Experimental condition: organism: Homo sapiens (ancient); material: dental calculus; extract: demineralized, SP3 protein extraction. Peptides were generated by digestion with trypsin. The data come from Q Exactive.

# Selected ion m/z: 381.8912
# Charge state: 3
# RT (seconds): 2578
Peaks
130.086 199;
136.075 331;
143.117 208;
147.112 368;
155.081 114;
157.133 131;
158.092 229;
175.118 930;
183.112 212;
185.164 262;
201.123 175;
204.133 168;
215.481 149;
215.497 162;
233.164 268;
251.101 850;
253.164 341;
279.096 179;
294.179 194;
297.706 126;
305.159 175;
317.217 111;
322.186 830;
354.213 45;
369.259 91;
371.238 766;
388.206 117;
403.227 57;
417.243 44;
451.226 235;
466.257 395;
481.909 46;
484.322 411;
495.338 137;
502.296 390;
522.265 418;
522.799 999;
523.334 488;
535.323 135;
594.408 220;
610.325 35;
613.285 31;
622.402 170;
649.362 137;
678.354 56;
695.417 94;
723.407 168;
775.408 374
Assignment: VLRPGVAEFR
Assignment confidence: 99%
Also possible: none
Mods: none
Precursor error: -3.7 ppm
Cleavages seen: 9 of 9
Observed mass: 1142.652 Da
Termini: one end was not made by the enzyme
Order not shown by the fragments: none
Ion assignments:
155.081	PG internal
158.092	y1-NH3
175.118	y1
185.164	a2
253.164	b5-H2O²⁺
305.159	y2-NH3
322.186	y2
369.259	b3
388.206	y7²⁺
403.227	b8-NH3²⁺
451.226	y3
466.257	y8²⁺
495.338	a5
522.265	y4
522.799	y9²⁺
523.334	b5
594.408	a6
622.402	b6
678.354	y6
775.408	y7